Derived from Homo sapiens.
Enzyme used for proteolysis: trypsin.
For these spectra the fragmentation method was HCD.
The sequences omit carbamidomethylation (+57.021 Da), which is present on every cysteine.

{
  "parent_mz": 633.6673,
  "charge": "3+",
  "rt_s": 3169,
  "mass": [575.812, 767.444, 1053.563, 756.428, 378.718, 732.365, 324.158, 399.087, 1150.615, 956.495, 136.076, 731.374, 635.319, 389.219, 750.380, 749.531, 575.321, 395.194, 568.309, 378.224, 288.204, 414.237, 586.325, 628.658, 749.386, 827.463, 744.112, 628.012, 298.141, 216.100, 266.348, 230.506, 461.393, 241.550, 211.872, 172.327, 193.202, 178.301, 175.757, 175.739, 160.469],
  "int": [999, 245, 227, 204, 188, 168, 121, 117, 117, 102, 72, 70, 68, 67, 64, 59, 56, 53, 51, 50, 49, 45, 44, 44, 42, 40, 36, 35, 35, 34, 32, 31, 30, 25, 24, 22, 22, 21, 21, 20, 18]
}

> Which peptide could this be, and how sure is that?
NTSGLLYPPEAPELQ(deam)IR (prob. 99%)

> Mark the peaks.
136.076 is imm. Y | 216.100 is b_2+ | 288.204 is y_2+ | 298.141 is internal PEA | 324.158 is internal PPE | 378.718 is y_6++ | 395.194 is internal PPEA | 414.237 is y_7++ | 568.309 is b_6-H2O+ | 575.812 is y_10++ | 586.325 is b_6+ | 731.374 is b_7-H2O+ | 732.365 is b_7-NH3+ | 749.386 is b_7+ | 756.428 is y_6+ | 827.463 is y_7+ | 1053.563 is y_9+ | 1150.615 is y_10+

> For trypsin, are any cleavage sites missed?
Missed sites: 0.

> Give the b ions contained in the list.
b2, b6 and b7.

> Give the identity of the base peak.
It is y_10++ at m/z 575.812: the last 10 residues (PPEAPELQIR), charge 2+.